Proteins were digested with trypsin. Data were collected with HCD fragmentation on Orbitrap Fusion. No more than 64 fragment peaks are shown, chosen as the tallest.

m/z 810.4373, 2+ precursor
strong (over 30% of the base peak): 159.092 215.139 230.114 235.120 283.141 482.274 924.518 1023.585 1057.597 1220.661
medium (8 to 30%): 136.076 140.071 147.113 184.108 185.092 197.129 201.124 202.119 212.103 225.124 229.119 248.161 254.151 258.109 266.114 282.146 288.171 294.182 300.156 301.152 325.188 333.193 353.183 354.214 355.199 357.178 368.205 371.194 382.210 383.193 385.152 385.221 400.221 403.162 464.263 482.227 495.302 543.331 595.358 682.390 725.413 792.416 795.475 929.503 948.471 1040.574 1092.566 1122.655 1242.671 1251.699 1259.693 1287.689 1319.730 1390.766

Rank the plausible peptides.
QTAVYPNRFPLWK
Confidence in the match: 0.99

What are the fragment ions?
imm(Y)	136.076
y1	147.113
imm(W)	159.092
a2	202.119
b2-H2O	212.103
b2	230.114
b3-H2O	283.141
b3	301.152
y2	333.193
PNR internal	368.205
b4-H2O	382.210
b4-NH3	383.193
b4	400.221
y4	543.331
PNRFPL internal	725.413
y8-NH3	1040.574
y8	1057.597
y9	1220.661
a11	1259.693
b11	1287.689
y10	1319.730
y11	1390.766